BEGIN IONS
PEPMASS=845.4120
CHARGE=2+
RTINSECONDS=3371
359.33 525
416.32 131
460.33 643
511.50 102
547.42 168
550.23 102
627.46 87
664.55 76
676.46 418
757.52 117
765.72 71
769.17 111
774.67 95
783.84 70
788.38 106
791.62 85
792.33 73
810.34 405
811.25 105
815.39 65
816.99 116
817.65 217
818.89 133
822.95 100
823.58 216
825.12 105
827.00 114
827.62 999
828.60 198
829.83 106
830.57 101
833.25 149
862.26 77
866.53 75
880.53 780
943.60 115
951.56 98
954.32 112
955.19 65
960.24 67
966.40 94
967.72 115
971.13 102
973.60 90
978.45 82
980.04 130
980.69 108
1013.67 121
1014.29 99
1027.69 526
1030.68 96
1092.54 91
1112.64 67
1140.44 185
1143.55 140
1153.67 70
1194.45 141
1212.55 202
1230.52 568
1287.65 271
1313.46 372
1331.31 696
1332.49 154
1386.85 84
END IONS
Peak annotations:
  359.33 y3 +PSR
  460.33 y4 +T
  547.42 y5 +S
  676.46 y6 +E
  823.58 y7 +F
  880.53 y8 +G
  1027.69 y9 +F
  1140.44 y10 +L
  1287.65 y11 +F
  1386.85 y12 +V
  550.23 b5
  810.34 b7 +LF
  1143.55 b10 +GFE
  1230.52 b11 +S
  792.33 b7-H2O
  1212.55 b11-H2O
  811.25 b7 M+1
Top candidate: SSEVFLFGFESTPSR - 0.99
PTMs: none
Monoisotopic mass: 1688.8046 Da
Precursor error: +2.9 ppm
Intensity explained: 45%
Cleavages seen: 10 of 14
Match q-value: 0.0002

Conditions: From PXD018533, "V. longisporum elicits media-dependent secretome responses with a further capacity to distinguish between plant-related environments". Biological source: Verticillium longisporum. Experimental condition: strain: Vl43; material: culture supernatant (exoproteome); medium: simulated xylem medium; time: 4 days in test medium after 4 days pre-culture. Proteolysis was carried out with trypsin. Mass spectrometer: LTQ Orbitrap Velos. Fragmentation method: CID. Fragment masses are of low resolution, good to about 0.5 m/z.